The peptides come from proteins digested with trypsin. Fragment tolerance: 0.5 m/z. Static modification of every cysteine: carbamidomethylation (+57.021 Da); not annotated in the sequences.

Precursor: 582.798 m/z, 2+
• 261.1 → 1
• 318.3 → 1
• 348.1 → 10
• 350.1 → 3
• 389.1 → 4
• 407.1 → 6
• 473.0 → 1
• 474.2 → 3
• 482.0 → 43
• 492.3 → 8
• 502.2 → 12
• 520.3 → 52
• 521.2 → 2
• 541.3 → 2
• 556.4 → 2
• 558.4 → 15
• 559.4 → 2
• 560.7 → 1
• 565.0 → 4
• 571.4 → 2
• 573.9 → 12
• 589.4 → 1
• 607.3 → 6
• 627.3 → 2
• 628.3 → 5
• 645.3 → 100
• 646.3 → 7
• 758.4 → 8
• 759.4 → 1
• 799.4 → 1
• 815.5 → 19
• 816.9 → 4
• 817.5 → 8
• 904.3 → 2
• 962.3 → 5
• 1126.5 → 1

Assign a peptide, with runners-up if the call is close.
SDFGISPISNK [very strong, 99%]

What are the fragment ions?
mz,ion
261.1,y2
348.1,y3
350.1,b3
389.1,b4-H2O
407.1,b4
482.0,y9^2
492.3,a5
502.2,b5-H2O
520.3,b5
521.2,b5+i
541.3,y5-NH3
558.4,y5
559.4,y5+i
573.9,precursor-H2O^2
607.3,b6
627.3,y6-H2O
628.3,y6-NH3
645.3,y6
646.3,y6+i
758.4,y7
759.4,y7+i
799.4,b8-H2O
815.5,y8
817.5,b8

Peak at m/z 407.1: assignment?
Peak at m/z 407.1, assigned b4: the first 4 residues (SDFG), charge 1+.

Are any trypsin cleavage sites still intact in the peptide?
None.

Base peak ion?
m/z 645.3 is identified as y6, representing the last 6 residues (SPISNK), charge 1+.